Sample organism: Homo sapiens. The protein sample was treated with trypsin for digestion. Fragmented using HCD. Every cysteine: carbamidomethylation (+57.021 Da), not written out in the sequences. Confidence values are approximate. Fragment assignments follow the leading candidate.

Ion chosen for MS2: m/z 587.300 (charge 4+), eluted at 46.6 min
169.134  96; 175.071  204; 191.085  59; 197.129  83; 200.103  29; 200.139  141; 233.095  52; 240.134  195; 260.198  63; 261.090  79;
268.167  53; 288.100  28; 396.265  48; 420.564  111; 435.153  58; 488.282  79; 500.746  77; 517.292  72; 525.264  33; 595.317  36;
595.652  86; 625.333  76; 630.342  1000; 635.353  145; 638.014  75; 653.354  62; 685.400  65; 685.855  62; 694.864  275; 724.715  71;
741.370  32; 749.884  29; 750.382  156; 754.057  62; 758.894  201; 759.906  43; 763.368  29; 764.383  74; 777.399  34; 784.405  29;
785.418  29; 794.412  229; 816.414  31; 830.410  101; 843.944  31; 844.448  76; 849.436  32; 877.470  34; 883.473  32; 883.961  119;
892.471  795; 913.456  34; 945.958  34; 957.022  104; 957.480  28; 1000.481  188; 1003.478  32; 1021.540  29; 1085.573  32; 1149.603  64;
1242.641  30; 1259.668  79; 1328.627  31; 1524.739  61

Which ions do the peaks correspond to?
260.198 (y2 +IK), 488.282 (y5 +GGN), 635.353 (y6 +F), 877.470 (y8 +IE), 517.292 (y9++ +R), 1259.668 (y11 +PE), 630.342 (y11++), 420.564 (y11+++), 694.864 (y12++ +E), 758.894 (y13++ +Q), 794.412 (y14++ +A), 843.944 (y15++ +V), 892.471 (y16++ +P), 595.317 (y16+++), 638.014 (y17+++ +K), 724.715 (y19+++ +ME), 175.071 (b2 +SS), 435.153 (b4 +ME), 830.410 (b8), 1242.641 (y11-NH3), 685.855 (y12-H2O++), 749.884 (y13-H2O++), 750.382 (y13-NH3++), 883.473 (y16-H2O++), 883.961 (y16-NH3++), 288.100 (b3-H2O), 169.134 (internal-PV-CO), 197.129 (internal-PV), 200.103 (internal-AQ), 233.095 (internal-ME-CO), 261.090 (internal-ME), 268.167 (internal-PVA), 525.264 (internal-PVAQE), 625.333 (internal-PERIE)

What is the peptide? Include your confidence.
SSMEKPVAQEPERIEFGGNIK
How sure: 0.99